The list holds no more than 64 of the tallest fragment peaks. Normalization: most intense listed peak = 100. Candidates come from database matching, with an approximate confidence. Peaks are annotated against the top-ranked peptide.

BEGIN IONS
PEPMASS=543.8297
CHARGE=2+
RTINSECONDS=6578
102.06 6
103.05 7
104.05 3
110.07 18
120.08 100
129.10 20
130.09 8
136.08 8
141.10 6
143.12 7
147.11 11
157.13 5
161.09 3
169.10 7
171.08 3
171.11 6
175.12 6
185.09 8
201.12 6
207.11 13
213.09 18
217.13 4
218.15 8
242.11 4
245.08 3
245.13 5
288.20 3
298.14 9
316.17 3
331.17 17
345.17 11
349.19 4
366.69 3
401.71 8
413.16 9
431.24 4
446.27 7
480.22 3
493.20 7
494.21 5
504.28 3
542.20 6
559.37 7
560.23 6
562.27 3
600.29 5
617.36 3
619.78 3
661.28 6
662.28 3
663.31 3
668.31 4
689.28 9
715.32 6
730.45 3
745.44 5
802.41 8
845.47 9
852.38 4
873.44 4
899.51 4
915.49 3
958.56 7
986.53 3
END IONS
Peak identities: 102.06 = imm E; 175.12 = y1; 288.20 = y2; 504.28 = y4; 617.36 = y5; 730.45 = y6; 845.47 = y7; 958.56 = y8
ID: KLDLISELR - good
PTMs: none
Molecular formula: C48H87N13O15
Error: +0.4 ppm
Explained intensity: 8%
Bond coverage: 7 of 8
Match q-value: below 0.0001
Source protein: WASH complex subunit 4 (WASHC4, Q2M389)
Measured neutral mass: 1085.645 Da
Order taken from the database: S6-E7

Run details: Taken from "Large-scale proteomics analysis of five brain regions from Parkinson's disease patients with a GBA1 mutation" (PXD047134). The sample was obtained from Homo sapiens. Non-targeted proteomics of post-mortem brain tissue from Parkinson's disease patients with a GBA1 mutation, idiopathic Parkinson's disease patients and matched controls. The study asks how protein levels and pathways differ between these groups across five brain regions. Proteins were digested with trypsin. The spectra come from Q Exactive HF, and fragmentation was by HCD.